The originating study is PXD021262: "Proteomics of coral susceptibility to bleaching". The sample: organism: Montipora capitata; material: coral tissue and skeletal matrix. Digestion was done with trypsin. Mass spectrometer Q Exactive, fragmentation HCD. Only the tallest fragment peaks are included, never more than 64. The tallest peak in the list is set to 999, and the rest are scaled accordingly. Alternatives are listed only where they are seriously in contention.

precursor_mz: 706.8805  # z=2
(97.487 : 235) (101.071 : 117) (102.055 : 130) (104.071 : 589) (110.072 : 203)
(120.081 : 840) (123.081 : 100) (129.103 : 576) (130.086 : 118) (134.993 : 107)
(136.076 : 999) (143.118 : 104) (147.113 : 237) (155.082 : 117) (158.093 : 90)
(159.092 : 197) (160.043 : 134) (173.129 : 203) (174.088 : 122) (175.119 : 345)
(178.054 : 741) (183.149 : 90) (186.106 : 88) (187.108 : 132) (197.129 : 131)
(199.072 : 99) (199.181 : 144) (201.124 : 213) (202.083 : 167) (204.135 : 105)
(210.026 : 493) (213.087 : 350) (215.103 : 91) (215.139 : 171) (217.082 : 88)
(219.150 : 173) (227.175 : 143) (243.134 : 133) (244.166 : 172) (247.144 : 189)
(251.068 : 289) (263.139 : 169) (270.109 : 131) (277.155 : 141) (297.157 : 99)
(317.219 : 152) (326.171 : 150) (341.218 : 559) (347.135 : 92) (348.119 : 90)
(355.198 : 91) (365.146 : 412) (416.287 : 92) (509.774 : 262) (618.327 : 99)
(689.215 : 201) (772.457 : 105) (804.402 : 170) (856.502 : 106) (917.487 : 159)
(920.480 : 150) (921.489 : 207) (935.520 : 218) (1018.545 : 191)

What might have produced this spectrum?
LGPDILWYNPPK (confidence 0.90)

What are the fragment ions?
147.113 y(1), 244.166 y(2), 341.218 y(3), 618.327 y(5), 804.402 y(6), 917.487 y(7), 129.103 y(1)-H2O, 130.086 y(1)-NH3, 143.118 a(2), 270.109 int GPD, 326.171 int PDI, 136.076 immonium Y, 159.092 immonium W

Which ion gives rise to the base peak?
The ion immonium Y accounts for m/z 136.076: the immonium ion of tyrosine.

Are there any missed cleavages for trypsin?
None.